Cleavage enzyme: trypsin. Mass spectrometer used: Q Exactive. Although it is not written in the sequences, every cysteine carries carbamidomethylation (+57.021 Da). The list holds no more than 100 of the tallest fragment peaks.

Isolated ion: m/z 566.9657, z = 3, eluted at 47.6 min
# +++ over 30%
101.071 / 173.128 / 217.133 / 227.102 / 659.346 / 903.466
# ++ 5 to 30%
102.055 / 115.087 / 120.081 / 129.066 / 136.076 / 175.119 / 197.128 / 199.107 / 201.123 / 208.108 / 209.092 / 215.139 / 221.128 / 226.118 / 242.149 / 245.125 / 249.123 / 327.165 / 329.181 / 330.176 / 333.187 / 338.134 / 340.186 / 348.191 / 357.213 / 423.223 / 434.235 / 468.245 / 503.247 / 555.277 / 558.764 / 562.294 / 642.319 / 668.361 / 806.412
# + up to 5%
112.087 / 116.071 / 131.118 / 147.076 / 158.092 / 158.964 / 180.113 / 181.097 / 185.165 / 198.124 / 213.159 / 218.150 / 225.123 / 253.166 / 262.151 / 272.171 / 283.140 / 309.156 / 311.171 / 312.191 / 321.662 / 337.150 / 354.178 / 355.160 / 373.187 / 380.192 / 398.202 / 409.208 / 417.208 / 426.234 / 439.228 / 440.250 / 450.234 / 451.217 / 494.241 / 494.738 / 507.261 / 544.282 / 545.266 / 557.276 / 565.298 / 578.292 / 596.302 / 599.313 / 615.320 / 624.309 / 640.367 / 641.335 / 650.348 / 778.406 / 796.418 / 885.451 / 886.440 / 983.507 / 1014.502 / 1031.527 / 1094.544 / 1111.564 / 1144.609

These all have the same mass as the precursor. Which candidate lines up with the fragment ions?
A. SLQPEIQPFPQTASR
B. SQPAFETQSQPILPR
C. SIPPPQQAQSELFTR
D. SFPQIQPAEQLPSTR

Answer: A
b and y ions that find a matching peak: 17 for A, 2 for B, 3 for C and 1 for D.

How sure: secure
Peak assignments: 659.346 = y6, 101.071 = imm Q, 173.128 = a2, 227.102 = internal PE, 903.466 = y8, 201.123 = b2, 226.118 = internal QP, 340.186 = internal PEI, 199.107 = internal PE-CO, 120.081 = imm F, 468.245 = internal LQPE, 329.181 = b3, 434.235 = y4, 330.176 = y6^2, 175.119 = y1, 562.294 = y5, 242.149 = internal LQ, 555.277 = b5, 209.092 = internal PE-H2O, 245.125 = y2-NH3, 642.319 = y6-NH3, 327.165 = internal PQT, 102.055 = imm E, 333.187 = y3, 806.412 = y7, 668.361 = b6, 1031.527 = y9, 355.160 = internal QPE, 545.266 = y5-NH3, 641.335 = y6-H2O, 158.092 = y1-NH3, 507.261 = y9-H2O^2, 796.418 = b7, 398.202 = internal PQTA, 1014.502 = y9-NH3, 337.150 = internal QPE-H2O, 262.151 = y2, 309.156 = internal PQT-H2O, 198.124 = internal QP-CO, 1144.609 = y10, 321.662 = y6-NH3^2, 112.087 = imm R-NH3, 373.187 = internal QPF, 885.451 = y8-H2O, 544.282 = y5-H2O, 565.298 = internal PEIQP, 311.171 = b3-H2O, 650.348 = b6-H2O, 409.208 = b4-NH3, 426.234 = b4, 886.440 = y8-NH3, 778.406 = b7-H2O, 417.208 = y4-NH3, 640.367 = a6